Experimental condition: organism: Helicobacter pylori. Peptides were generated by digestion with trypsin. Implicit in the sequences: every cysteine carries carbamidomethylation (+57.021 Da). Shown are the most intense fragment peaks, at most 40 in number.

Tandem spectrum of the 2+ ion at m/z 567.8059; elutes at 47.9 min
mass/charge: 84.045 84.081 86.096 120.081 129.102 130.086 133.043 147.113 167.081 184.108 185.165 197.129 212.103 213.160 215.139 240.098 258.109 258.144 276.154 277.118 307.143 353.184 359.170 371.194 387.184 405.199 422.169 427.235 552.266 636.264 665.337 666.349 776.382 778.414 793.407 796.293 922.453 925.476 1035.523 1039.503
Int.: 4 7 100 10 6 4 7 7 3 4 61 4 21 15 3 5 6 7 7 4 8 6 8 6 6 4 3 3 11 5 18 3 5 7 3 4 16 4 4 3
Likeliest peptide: VIEQLFEEK
Certainty: 0.99
Modified residues: none
Molecular formula: C52H83N11O17
Monoisotopic mass: 1133.5968 Da
Cleavages seen: 7 of 8
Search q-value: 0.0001
From protein: DNA ligase (ligA, O25336)
Species: Helicobacter pylori
Observed mass: 1133.597 Da
Peak annotations:
84.045 → immonium E-H2O
84.081 → immonium K-NH3
86.096 → immonium L/I
120.081 → immonium F
129.102 → y1-H2O
130.086 → y1-NH3
147.113 → y1
185.165 → a2
213.160 → b2
240.098 → int(EQ-H2O)
258.109 → int(EQ)
258.144 → y2-H2O
276.154 → y2
277.118 → int(FE)
353.184 → int(IEQ-H2O)
371.194 → int(IEQ)
387.184 → y3-H2O
405.199 → y3
552.266 → y4
776.382 → y6-NH3
793.407 → y6
922.453 → y7
1035.523 → y8